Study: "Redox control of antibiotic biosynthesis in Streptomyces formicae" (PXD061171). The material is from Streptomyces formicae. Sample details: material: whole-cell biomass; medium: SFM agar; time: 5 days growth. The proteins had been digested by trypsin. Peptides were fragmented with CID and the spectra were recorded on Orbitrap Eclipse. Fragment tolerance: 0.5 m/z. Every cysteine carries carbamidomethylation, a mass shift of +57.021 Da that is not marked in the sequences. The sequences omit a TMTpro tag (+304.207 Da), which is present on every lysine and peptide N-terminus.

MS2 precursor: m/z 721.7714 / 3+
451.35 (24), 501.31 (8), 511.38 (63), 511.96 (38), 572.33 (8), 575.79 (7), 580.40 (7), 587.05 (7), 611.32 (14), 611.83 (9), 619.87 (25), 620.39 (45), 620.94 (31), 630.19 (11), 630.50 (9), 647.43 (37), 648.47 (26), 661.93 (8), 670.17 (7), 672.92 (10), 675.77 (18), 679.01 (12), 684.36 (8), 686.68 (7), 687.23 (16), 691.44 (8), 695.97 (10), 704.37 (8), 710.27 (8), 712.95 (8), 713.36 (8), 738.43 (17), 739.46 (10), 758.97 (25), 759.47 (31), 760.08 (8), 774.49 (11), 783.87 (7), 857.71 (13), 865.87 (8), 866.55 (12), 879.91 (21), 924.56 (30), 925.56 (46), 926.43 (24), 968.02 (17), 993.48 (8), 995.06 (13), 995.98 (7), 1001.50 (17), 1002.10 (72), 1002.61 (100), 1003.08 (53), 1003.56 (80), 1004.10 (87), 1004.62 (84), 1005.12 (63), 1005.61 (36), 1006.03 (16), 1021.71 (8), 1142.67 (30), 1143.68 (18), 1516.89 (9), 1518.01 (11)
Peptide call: TQLPGLLDTEAIRK [probable]
Mods: only the fixed ones
Formula: C84[13C]14H169N21[15N]4O28
Precursor mass error: +0.2 ppm
Bonds covered: 6 of 13
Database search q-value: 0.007
Measured neutral mass: 2162.292 Da
Ions assigned:
511.38: y_6^2
647.43: b_3
1142.67: b_8
758.97: y_11^2
451.35: y_1
879.91: y_13^2
1143.68: b_8 isotope
687.23: b_10^2
774.49: y_4-NH3
1518.01: y_11 isotope
672.92: y_9-H2O^2
1516.89: y_11
572.33: b_8^2
710.27: y_10^2
1021.71: y_6
587.05: y_13^3